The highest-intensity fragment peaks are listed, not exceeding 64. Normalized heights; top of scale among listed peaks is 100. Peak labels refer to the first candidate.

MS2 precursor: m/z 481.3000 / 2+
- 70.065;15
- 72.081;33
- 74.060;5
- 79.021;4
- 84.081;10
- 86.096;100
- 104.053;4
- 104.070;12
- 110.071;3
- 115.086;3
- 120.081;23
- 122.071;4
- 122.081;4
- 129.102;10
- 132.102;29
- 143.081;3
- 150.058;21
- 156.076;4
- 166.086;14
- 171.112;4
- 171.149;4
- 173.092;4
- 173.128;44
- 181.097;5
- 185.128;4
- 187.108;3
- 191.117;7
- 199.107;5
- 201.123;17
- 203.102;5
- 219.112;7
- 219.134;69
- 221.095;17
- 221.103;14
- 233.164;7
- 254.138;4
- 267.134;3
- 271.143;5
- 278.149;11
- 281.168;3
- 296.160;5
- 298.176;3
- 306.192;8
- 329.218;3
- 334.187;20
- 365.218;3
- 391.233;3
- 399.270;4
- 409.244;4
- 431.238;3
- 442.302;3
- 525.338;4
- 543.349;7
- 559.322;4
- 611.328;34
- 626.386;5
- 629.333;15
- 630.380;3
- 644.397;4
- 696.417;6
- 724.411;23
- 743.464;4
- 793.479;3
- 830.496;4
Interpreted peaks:
- 72.081: V immonium
- 74.060: T immonium
- 84.081: K-NH3 immonium
- 86.096: L/I immonium
- 132.102: y1+
- 173.128: a2+
- 187.108: int. VS
- 201.123: b2+
- 203.102: int. TT
- 219.134: y2+
- 329.218: b3+
- 442.302: b4+
- 525.338: b5-H2O+
- 543.349: b5+
- 626.386: b6-H2O+
- 644.397: b6+
- 743.464: b7+
- 830.496: b8+
Best match: SIKITTVSL
Posterior probability: 99%
Alternatives: nothing close
PTMs: none
Chemical formula: C43H80N10O14
Calculated mass: 960.5855 Da
Mass error: -0.1 ppm
Matched intensity: 49%
From protein: Sortilin-related receptor (SORL1, Q92673)
Residues: 2016-2024
Protein's organism: Homo sapiens
Order not shown by the fragments: S1-I2

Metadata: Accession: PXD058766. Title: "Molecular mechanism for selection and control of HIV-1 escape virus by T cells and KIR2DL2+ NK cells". Organisms in this study: Homo sapiens and Human immunodeficiency virus 1. Conditions of this sample: strain: CD4.221-C*12:02; material: B lymphoblastoid cells; treatment: HIV-1 NL4-3 infection; genotype: virus wild type; time: 3 days post infection; extract: HLA class I peptides (W6/32 immunoprecipitation); fraction: odd fraction pool. The experiment did not involve protease digestion of the sample. The measurements were made on Q Exactive HF.